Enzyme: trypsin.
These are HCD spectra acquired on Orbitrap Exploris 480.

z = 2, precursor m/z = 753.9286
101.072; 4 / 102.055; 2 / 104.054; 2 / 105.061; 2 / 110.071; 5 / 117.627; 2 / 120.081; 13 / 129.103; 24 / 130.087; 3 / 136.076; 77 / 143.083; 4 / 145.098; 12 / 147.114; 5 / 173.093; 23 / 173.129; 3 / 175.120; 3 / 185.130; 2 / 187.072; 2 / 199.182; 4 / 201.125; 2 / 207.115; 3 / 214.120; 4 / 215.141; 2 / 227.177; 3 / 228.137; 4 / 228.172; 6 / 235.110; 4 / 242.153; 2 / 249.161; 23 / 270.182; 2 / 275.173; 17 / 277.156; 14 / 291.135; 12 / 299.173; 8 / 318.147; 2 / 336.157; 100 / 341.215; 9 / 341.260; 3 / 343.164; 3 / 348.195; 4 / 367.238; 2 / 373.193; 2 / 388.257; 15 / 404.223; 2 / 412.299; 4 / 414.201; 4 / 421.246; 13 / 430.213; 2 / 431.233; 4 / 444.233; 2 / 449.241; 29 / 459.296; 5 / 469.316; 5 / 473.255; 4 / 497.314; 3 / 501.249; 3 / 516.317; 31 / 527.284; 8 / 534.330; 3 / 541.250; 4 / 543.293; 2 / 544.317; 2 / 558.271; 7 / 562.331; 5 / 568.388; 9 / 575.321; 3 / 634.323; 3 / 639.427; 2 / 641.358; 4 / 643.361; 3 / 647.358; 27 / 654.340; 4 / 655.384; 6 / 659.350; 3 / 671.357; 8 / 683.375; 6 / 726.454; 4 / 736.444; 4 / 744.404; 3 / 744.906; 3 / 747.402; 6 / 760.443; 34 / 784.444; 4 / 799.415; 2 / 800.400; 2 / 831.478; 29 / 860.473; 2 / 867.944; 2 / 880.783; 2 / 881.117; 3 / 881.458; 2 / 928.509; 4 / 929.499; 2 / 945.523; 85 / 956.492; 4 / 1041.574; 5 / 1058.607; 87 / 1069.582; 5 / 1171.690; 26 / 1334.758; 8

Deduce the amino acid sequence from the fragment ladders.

From precursor m/z 753.9286 and charge 2+, the neutral mass comes to 1505.843 Da.

y series, read from the C-terminus, starting from water plus a proton (19.018):
y1 147.114: +128.096 = K
y ion 275.173: +128.059 = a gap that may be Q, or A + G (this step gives no order)
y ion 388.257: +113.084 = L/I
y ion 459.296: +71.039 = A
y ion 516.317: +57.021 = G
y ion 647.358: +131.041 = M
y ion 760.443: +113.085 = L/I
y ion 831.478: +71.035 = A
y ion 945.523: +114.045 = N
y ion 1058.607: +113.084 = L/I
y ion 1171.690: +113.083 = L/I
y ion 1334.758: +163.068 = Y
From the final y ion to the whole peptide (MH+): 172.09 = a gap that may be A + T (this step gives no order)

Take a proton (1.007) as the start and read the b series from the N-terminus:
b2 173.093: +172.086 = a gap that may be A + T (this step gives no order)
b3 336.157: +163.064 = Y
b4 449.241: +113.084 = L/I
b5 562.331: +113.090 = L/I
b7 747.402: +185.071 = a gap that may be A + N, or G + Q (this step gives no order)

Together the steps give [172.086]YLLNALMGAL[128.059]K, with each open stretch written as its mass. L = Leu or Ile.

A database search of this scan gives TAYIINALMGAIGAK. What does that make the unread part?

The gap of 172.086 is TA, calculated 172.085.
The gap of 128.059 is GA, calculated 128.059.
Its calculated mass is 1505.828 Da, and the precursor gives 1505.843.

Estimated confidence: near certain
Fragment ions: 147.11 (y1); 275.17 (y3); 388.26 (y4); 459.30 (y5); 516.32 (y6); 647.36 (y7); 760.44 (y8); 831.48 (y9); 945.52 (y10); 1058.61 (y11); 1171.69 (y12); 1334.76 (y13); 173.09 (b2); 336.16 (b3); 449.24 (b4); 562.33 (b5); 747.40 (b7); 129.10 (y1-18); 130.09 (y1-17); 201.13 (y2-17); 1041.57 (y11-17); 318.15 (b3-18); 431.23 (b4-18); 544.32 (b5-18); 659.35 (b6-17); 145.10 (a2); 421.25 (a4); 534.33 (a5); 185.13 (AL internal); 199.18 (II-28 internal); 207.12 (AY-28 internal); 227.18 (II internal); 228.14 (IN internal); 235.11 (AY internal); 242.15 (GAI internal); 249.16 (YI-28 internal); 277.16 (YI internal); 299.17 (INA internal); 348.20 (AYI internal); 373.19 (ALMG internal); 430.21 (NALM internal); 104.05 (Imm-M); 136.08 (Imm-Y)